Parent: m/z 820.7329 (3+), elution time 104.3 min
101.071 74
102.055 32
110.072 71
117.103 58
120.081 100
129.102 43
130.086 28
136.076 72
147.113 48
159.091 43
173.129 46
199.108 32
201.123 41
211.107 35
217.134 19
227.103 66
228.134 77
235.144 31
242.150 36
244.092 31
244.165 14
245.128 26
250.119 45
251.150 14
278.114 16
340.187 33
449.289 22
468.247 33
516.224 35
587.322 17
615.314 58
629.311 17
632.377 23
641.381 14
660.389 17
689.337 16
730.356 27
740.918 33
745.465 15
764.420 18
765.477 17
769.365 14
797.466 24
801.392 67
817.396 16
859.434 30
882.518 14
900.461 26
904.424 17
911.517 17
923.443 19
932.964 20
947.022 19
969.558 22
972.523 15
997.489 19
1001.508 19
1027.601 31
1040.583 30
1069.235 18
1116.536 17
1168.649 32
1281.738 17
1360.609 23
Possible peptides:
  PELQFPFLQDEDTVATLHECK - firm, 99%
Modifications: none
Chemical formula: C110H166N26O36S
Precursor error: +3.7 ppm
Intensity explained: 59%
Species: Mus musculus
Stretches of unproven order: P1-E2, P6-F7, D10-E11, H18-E19
Assignments:
| m/z | ion |
|---|---|
| 120.08 | Imm-F |
| 101.07 | Imm-Q |
| 110.07 | Imm-H |
| 801.39 | y7+ |
| 227.10 | b2+ |
| 615.31 | b5+ |
| 147.11 | y1+ |
| 173.13 | int TV-CO |
| 250.12 | y2+ |
| 129.10 | y1-H2O+ |
| 201.12 | int TV |
| 242.15 | int LQ |
| 516.22 | y4+ |
| 340.19 | b3+ |
| 468.25 | b4+ |
| 199.11 | a2+ |
| 102.06 | Imm-E |
| 244.09 | int QD |
| 859.43 | b7+ |
| 130.09 | y1-NH3+ |
| 730.36 | y6+ |
| 245.13 | int FP |
| 900.46 | y8+ |
| 1360.61 | y12+ |
| 217.13 | int FP-CO |
| 923.44 | y16++ |
| 1001.51 | y9+ |
| 629.31 | y5+ |
| 1116.54 | y10+ |
| 587.32 | a5+ |
| 972.52 | b8+ |
| 251.15 | int LH |

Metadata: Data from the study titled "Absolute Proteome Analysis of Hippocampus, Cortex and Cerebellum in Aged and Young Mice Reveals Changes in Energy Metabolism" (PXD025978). Biological source: Mus musculus. Digestion protease: trypsin. Instrument: Q Exactive HF (fragmentation by HCD).